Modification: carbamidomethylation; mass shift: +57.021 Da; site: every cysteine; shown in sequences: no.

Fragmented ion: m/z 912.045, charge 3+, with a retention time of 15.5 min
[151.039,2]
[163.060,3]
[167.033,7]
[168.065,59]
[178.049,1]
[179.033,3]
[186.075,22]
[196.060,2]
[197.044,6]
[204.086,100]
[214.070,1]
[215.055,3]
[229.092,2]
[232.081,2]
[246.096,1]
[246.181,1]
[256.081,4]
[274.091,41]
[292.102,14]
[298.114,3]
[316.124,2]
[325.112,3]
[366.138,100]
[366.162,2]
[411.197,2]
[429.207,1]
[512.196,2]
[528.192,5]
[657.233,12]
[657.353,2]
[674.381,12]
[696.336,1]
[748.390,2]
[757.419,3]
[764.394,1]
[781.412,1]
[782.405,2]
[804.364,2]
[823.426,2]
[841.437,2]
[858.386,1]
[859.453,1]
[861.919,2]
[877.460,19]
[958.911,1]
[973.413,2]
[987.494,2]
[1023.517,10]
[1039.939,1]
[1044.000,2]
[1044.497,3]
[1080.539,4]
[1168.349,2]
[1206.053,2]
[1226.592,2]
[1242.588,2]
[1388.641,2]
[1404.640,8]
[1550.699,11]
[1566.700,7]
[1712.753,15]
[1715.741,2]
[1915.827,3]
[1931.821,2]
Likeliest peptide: GGN[+2059.7349]LSVK
Posterior probability: 90%
Modified residues: an N-glycan of composition HexNAc4Hex5Fuc1NeuAc1 on N3
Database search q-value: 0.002
Observed mass: 2733.113 Da
Order not shown by the fragments: G1-N3, L4-S5, V6-K7
Annotated peaks: 168.065 -> oxonium HexNAc-2H2O | 186.075 -> oxonium HexNAc-H2O | 204.086 -> oxonium HexNAc | 229.092 -> b3 | 246.181 -> y2 | 274.091 -> oxonium NeuAc-H2O | 292.102 -> oxonium NeuAc | 366.138 -> oxonium HexHexNAc | 411.197 -> b5-H2O | 429.207 -> b5 | 512.196 -> oxonium HexHexNAcFuc | 528.192 -> oxonium Hex2HexNAc | 657.233 -> oxonium HexHexNAcNeuAc | 674.381 -> Y0 | 877.460 -> Y1 | 1023.517 -> Y1+Fuc | 1080.539 -> Y2 | 1226.592 -> Y2+Fuc | 1242.588 -> Y3 | 1404.640 -> Y4 | 1566.700 -> Y5

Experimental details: The sample was digested using trypsin. Ions fragmented via HCD.